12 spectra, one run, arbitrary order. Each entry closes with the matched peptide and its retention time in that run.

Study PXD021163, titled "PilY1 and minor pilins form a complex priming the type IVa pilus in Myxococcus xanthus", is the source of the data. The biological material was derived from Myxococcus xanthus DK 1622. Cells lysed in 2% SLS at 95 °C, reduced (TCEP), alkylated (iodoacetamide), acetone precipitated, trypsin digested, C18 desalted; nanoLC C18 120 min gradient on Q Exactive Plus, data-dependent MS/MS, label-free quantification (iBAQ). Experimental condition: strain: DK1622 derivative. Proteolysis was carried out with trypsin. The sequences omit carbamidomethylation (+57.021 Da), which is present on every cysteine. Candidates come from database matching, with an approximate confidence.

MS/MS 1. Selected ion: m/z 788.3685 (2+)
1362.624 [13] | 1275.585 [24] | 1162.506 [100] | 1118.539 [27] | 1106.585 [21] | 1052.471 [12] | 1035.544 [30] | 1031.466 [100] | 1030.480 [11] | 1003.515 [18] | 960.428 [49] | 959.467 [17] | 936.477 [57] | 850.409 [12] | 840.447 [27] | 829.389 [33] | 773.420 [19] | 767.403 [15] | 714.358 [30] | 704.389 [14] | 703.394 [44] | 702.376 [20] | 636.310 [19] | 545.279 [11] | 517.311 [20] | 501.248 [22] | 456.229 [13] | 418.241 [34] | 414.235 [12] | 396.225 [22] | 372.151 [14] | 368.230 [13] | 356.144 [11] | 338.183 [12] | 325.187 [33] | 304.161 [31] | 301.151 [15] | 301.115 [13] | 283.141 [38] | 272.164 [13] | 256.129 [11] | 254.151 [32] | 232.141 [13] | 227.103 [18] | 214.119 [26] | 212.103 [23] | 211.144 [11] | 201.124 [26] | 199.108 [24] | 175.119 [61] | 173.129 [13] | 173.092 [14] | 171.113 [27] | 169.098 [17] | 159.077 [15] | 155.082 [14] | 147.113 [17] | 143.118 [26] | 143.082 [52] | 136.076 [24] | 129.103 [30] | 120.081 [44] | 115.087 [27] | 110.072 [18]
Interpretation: AAASLMAMN[+0.9840]NVYYR
Match probability: 0.98
Explained peaks: a2 115.087, imm(Y) 136.076, b2 143.082, internal AS 159.077, internal SL-CO 173.129, y1 175.119, internal SL 201.124, b3 214.119, b4-H2O 283.141, b4 301.151, y2 338.183, b5-H2O 396.225, b5 414.235, y3 501.248, b6 545.279, y5 714.358, y6 829.389, y7 960.428, y8 1031.466, y9 1162.506, y10 1275.585, y11 1362.624
Elution time: 64.2 minutes

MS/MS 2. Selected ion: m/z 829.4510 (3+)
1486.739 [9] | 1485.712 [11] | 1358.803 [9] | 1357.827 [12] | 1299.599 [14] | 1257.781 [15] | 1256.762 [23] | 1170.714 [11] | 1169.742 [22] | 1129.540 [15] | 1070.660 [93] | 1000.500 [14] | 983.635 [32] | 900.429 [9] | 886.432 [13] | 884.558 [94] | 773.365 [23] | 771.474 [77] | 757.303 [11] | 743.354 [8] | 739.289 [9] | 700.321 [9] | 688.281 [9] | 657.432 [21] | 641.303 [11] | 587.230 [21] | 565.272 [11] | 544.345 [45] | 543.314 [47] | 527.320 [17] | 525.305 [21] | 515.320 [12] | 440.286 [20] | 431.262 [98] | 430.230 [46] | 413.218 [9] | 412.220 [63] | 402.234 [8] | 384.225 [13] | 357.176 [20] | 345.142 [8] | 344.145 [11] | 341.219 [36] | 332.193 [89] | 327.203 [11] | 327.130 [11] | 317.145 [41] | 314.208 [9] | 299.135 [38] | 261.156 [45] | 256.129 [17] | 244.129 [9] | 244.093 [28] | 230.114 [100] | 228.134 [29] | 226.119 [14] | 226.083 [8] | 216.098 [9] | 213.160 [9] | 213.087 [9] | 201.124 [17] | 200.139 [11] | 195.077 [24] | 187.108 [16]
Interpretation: TQSLIN[+0.9840]DINETSVSVLNLIVANK
Match probability: 0.85
Next best: TQSLINDIN[+0.9840]ETSVSVLNLIVANK, 0.05
Explained peaks under the best match: internal SV 187.108, internal IN-CO 200.139, internal SL 201.124, b2-NH3 213.087, internal VL 213.160, internal QS 216.098, internal NE-H2O 226.083, internal IN 228.134, b2 230.114, internal NE 244.093, y2-NH3 244.129, y2 261.156, b3-H2O 299.135, internal SLI 314.208, b3 317.145, internal NET-H2O 327.130, internal VLN 327.203, y3 332.193, internal LNL 341.219, internal IN[+0.9840]D 344.145, internal NET 345.142, internal INE 357.176, a4 402.234, b4-H2O 412.220, b4 430.230, y4 431.262, internal VLNL 440.286, a5 515.320, b5-H2O 525.305, y5-NH3 527.320, b5 543.314, y5 544.345, y6 657.432, y7 771.474, b7 773.365, y8 884.558, y9 983.635, b9 1000.500, y10 1070.660, b10 1129.540, y12 1256.762, b12-H2O 1299.599, b14-H2O 1485.712
Elution time: 115.9 minutes

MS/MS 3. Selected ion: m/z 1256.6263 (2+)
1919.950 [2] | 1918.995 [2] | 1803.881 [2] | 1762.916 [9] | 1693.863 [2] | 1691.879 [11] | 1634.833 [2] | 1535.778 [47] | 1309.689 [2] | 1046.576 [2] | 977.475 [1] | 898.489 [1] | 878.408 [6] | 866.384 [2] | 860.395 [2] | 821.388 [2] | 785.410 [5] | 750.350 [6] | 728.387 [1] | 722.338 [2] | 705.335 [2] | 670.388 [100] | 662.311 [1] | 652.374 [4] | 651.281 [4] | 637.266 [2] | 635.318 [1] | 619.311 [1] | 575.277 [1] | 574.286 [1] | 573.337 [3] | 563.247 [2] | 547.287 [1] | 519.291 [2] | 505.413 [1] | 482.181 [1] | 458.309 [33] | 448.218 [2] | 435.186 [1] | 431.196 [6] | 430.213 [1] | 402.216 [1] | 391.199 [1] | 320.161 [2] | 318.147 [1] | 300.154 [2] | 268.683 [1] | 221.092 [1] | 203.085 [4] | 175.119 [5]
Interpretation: MALDYGVAGVPETYFIDPN[+0.9840]GIIR
Match probability: 0.99
Explained peaks: y1 175.119, b2 203.085, internal YG 221.092, internal ALD 300.154, internal YGV 320.161, internal YGVA 391.199, b4 431.196, internal DYGV 435.186, y4 458.309, y5 573.337, b6 651.281, y6 670.388, b7 750.350, y7 785.410, b8 821.388, b9-H2O 860.395, b9 878.408, b10 977.475, y11 1309.689, y13 1535.778, y14 1634.833, y15 1691.879, y16 1762.916, y18 1918.995
Elution time: 104.6 minutes

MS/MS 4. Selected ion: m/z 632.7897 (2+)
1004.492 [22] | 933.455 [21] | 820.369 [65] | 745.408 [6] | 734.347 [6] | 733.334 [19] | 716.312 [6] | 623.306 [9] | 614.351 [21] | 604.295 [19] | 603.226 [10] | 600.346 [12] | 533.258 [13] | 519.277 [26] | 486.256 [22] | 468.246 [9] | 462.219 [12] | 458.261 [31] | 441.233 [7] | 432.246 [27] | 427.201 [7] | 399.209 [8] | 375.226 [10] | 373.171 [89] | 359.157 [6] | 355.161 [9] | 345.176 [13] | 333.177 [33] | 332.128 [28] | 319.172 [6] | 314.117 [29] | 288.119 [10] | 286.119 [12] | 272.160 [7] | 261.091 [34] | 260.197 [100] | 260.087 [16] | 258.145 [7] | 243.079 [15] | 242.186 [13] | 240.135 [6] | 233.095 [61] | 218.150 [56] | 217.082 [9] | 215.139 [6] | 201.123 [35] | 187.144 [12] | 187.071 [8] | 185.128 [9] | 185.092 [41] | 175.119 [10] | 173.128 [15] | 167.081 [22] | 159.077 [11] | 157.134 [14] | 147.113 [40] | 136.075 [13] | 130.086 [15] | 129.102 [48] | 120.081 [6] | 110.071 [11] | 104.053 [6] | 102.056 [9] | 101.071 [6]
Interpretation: EMALSEAAEN[+0.9840]AK
Match probability: 0.99
Explained peaks: a1 102.056, imm(M) 104.053, y1-H2O 129.102, y1-NH3 130.086, y1 147.113, internal AL-CO 157.134, internal N[+0.9840]A-CO 159.077, internal AL 185.128, internal N[+0.9840]A 187.071, y2-NH3 201.123, internal SE 217.082, y2 218.150, a2 233.095, b2-H2O 243.079, b2 261.091, internal ALS 272.160, internal SEA 288.119, b3-H2O 314.117, b3 332.128, y3 333.177, internal SEAA 359.157, b4-H2O 427.201, y4 462.219, y5 533.258, y6 604.295, y7-NH3 716.312, y7 733.334, y8 820.369, y9 933.455, y10 1004.492
Elution time: 27.4 minutes

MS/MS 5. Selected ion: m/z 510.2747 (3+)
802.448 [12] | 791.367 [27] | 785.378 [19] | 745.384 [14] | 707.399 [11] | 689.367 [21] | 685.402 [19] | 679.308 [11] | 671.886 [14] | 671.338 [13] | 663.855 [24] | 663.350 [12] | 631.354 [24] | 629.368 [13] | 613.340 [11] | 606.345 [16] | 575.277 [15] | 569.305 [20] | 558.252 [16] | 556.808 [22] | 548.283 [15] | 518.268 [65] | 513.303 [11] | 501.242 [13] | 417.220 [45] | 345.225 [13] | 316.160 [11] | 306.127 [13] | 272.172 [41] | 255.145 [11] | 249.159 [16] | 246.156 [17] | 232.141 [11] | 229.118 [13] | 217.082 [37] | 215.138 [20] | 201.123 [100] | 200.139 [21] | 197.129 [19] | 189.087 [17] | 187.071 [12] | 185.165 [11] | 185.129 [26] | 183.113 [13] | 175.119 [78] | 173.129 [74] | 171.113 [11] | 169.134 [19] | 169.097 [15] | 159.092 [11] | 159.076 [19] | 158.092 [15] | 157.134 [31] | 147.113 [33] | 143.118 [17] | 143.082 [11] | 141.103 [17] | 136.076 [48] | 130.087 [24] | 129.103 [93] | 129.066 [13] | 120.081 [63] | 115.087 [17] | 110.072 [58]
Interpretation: N[+0.9840]IKNGAEGLLTGANR
Match probability: 0.90
Next best: NIKN[+0.9840]GAEGLLTGANR, 0.10
Explained peaks under the best match: y1-NH3 158.092, y1 175.119, a2 201.123, b2 229.118, y4 417.220, y5-NH3 501.242, y5 518.268, b11-NH3²⁺ 548.283, b11²⁺ 556.808, y6-H2O 613.340, y6 631.354, y14²⁺ 707.399, b8 785.378
Elution time: 37.2 minutes

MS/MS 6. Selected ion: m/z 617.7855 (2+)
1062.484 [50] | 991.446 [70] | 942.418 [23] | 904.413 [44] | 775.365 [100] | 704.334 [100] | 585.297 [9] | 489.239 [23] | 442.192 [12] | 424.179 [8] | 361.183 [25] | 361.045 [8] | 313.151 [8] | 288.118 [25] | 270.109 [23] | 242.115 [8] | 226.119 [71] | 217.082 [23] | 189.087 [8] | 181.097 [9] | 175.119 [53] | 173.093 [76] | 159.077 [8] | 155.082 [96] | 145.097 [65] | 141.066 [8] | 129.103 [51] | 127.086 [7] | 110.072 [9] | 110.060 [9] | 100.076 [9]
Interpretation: ATASEASQQAN[+0.9840]R
Match probability: 0.98
Explained peaks: internal AS-H2O 141.066, a2 145.097, b2-H2O 155.082, internal AS 159.077, b2 173.093, y1 175.119, internal SE-CO 189.087, internal SE 217.082, b3-H2O 226.119, internal ASE-H2O 270.109, internal ASE 288.118, b4-H2O 313.151, y3 361.183, b5-H2O 442.192, y4 489.239, y6 704.334, y7 775.365, y8 904.413, y9 991.446, y10 1062.484
Elution time: 5.7 minutes

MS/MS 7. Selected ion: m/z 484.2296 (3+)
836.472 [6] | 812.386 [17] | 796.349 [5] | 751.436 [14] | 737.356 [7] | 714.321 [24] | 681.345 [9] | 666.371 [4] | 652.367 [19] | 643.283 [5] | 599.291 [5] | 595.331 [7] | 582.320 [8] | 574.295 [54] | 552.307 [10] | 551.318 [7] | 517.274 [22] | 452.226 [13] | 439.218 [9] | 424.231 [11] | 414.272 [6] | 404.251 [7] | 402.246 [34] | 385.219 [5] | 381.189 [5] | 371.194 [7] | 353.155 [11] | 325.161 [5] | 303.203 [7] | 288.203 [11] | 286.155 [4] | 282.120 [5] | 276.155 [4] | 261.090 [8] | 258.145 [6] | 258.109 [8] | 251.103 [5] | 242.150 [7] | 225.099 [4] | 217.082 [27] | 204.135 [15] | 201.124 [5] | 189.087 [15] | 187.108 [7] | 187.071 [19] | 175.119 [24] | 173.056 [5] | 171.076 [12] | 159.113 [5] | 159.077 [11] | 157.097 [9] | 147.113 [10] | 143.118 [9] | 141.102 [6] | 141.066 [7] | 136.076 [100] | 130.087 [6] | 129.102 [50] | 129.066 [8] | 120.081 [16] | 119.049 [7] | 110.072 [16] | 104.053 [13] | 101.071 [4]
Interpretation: AGSHVFDYGN[+0.9840]NLR
Match probability: 0.98
Explained peaks: a2 101.071, imm(H) 110.072, imm(F) 120.081, b2 129.066, imm(Y) 136.076, internal GN[+0.9840] 173.056, y1 175.119, internal SH 225.099, internal GSH 282.120, y2 288.203, a4 325.161, b4 353.155, internal GSHV 381.189, y3-NH3 385.219, y3 402.246, a5 424.231, b5 452.226, y4 517.274, y5 574.295, b6 599.291, b7 714.321, y6 737.356
Elution time: 36.3 minutes

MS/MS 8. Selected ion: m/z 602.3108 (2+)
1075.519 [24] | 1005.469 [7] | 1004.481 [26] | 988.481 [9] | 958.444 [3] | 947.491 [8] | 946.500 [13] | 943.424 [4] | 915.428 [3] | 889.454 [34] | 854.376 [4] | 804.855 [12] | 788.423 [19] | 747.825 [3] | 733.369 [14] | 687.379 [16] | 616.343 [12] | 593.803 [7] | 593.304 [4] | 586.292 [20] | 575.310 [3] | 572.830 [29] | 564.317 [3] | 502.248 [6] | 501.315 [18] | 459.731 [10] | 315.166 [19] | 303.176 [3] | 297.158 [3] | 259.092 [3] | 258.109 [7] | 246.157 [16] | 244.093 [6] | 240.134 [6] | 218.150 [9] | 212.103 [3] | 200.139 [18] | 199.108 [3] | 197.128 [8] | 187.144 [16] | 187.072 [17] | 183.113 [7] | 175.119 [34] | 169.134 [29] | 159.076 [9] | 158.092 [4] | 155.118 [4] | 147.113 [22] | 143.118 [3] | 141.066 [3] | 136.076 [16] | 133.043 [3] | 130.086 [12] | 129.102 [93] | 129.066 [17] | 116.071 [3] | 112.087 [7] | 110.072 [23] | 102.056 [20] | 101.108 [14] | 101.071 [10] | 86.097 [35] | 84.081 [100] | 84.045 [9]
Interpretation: KAN[+0.9840]GVFPNEAR
Match probability: 0.99
Explained peaks: imm(E-H2O) 84.045, imm(K-NH3) 84.081, a1 101.108, imm(E) 102.056, imm(R-NH3) 112.087, y1-NH3 158.092, y1 175.119, b2-NH3 183.113, b2 200.139, internal AN[+0.9840]G 244.093, y2 246.157, b3-H2O 297.158, b3 315.166, y5 586.292, parent-H2O²⁺ 593.304, parent-NH3²⁺ 593.803, y6 733.369, y8 889.454, y9 1004.481, y10 1075.519
Elution time: 20.4 minutes

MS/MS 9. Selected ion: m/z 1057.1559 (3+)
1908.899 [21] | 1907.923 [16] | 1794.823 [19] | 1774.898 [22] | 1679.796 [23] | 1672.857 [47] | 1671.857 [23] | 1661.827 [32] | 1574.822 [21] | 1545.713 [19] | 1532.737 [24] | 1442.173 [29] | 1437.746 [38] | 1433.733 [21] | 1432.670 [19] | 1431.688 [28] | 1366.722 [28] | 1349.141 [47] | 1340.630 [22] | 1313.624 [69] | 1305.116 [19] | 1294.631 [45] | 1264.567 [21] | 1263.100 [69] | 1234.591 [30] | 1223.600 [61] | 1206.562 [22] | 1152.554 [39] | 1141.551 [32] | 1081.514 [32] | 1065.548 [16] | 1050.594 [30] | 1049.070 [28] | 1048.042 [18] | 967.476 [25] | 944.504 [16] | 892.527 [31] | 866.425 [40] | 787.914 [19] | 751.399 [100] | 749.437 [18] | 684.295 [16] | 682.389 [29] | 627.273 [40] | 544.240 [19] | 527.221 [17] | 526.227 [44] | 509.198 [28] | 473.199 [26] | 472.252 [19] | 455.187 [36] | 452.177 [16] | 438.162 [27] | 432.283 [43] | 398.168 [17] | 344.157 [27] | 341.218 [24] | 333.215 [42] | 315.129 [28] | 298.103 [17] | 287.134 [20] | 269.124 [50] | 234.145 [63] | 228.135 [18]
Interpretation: GTQGEATGGESSTVLDFTHAAANTN[+0.9840]GFDVVSK
Match probability: 0.99
Explained peaks: y2 234.145, b3-H2O 269.124, b3 287.134, internal QGE 315.129, y3 333.215, b4 344.157, y4 432.283, b5-H2O 455.187, b5 473.199, b6-H2O 526.227, b6 544.240, b7-H2O 627.273, b8-H2O 684.295, y7 751.399, y8 866.425, y9 967.476, y10 1081.514, y22²⁺ 1141.551, y11 1152.554, y12-NH3 1206.562, y12 1223.600, y24²⁺ 1234.591, y25²⁺ 1263.100, y13 1294.631, y26-NH3²⁺ 1305.116, y26²⁺ 1313.624, y27-NH3²⁺ 1340.630, y27²⁺ 1349.141, y14 1431.688, y29²⁺ 1442.173, y15 1532.737, y16 1679.796, y17 1794.823, y18 1907.923
Elution time: 73.7 minutes

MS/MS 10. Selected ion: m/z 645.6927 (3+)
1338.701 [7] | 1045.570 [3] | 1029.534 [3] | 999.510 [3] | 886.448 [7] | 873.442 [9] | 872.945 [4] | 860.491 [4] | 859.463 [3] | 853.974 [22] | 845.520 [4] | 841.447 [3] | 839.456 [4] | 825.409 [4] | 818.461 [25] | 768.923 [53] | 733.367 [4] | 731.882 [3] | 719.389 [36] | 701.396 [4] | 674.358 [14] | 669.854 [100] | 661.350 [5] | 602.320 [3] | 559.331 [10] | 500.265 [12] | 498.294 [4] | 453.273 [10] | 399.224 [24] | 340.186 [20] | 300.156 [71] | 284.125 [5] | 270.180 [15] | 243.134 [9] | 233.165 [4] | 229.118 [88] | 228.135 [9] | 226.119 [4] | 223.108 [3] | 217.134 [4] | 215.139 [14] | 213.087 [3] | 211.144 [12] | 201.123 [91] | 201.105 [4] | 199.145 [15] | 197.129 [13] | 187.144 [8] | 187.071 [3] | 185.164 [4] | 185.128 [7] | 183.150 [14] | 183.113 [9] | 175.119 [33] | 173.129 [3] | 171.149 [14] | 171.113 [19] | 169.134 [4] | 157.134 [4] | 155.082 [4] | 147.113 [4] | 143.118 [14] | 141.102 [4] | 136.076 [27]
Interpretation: DLAVVVPLELPN[+0.9840]DEVRR
Match probability: 0.98
Explained peaks: internal AV-CO 143.118, internal LA-CO 157.134, internal VP-CO 169.134, internal AV 171.113, internal VV-CO 171.149, y1 175.119, internal PL-CO 183.150, internal LA 185.128, internal VP 197.129, internal VV 199.145, a2 201.123, internal PL 211.144, internal PN[+0.9840] 213.087, internal LE-CO 215.139, b2 229.118, internal LE 243.134, internal AVV 270.180, b3 300.156, internal PLE 340.186, b4 399.224, internal PLEL 453.273, b5 498.294, y8²⁺ 500.265, y4 559.331, y11²⁺ 669.854, y5 674.358, y12²⁺ 719.389, y13²⁺ 768.923, y14²⁺ 818.461, y15²⁺ 853.974, y11 1338.701
Elution time: 85.7 minutes

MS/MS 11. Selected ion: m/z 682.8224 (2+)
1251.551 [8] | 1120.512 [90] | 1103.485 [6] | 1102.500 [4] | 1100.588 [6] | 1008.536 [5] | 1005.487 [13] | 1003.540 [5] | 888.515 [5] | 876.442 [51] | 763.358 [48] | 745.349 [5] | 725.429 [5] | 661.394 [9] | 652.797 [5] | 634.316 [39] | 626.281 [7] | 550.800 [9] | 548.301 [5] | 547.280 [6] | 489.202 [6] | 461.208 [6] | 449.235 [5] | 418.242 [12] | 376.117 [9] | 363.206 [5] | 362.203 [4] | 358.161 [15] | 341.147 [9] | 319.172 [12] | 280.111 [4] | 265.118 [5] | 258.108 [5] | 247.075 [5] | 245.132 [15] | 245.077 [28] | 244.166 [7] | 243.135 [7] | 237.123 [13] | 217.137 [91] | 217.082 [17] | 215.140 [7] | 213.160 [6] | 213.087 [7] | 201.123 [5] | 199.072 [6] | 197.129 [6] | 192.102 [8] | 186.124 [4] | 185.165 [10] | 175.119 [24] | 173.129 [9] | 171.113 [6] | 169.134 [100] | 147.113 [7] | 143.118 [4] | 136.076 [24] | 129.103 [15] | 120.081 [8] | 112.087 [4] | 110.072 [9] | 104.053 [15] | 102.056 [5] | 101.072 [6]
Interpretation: LMN[+0.9840]EIESEVSGR
Match probability: 0.99
Explained peaks: imm(E) 102.056, imm(M) 104.053, imm(R-NH3) 112.087, y1 175.119, internal ES-H2O 199.072, internal EI-CO 215.140, internal ES 217.082, a2 217.137, internal EI 243.135, internal N[+0.9840]E 245.077, b2 245.132, internal MN[+0.9840] 247.075, y3 319.172, internal N[+0.9840]EI 358.161, internal MN[+0.9840]E 376.117, y4 418.242, a4 461.208, b4 489.202, y5 547.280, y11²⁺ 626.281, y6 634.316, y7-H2O 745.349, y7 763.358, y8 876.442, y9 1005.487, y10-H2O 1102.500, y10-NH3 1103.485, y10 1120.512, y11 1251.551
Elution time: 40.7 minutes

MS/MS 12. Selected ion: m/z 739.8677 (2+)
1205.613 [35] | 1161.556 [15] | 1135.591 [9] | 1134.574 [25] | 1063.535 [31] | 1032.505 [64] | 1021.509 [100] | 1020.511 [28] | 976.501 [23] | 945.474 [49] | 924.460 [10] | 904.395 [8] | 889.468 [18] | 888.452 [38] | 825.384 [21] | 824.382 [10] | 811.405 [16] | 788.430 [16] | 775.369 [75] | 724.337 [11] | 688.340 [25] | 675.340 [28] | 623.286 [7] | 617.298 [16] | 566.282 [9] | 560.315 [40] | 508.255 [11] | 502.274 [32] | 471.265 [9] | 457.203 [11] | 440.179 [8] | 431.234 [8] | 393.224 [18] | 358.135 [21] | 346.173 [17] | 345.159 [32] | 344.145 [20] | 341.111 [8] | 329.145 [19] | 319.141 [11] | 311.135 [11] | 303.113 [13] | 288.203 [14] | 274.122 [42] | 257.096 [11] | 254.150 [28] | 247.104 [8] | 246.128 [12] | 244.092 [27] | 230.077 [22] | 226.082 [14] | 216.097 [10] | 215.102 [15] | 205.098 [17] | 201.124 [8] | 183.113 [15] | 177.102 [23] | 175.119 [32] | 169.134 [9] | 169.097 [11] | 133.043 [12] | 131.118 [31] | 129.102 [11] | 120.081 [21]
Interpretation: LCAASSTLN[+0.9840]AQSVR
Match probability: 0.99
Explained peaks: imm(C(cam)) 133.043, y1 175.119, a2 246.128, b2 274.122, internal CAA 303.113, b3 345.159, y4-H2O 471.265, y5 560.315, y6 675.340, y7 788.430, y8 889.468, y9 976.501, y10 1063.535, y11 1134.574, y12 1205.613
Elution time: 31.2 minutes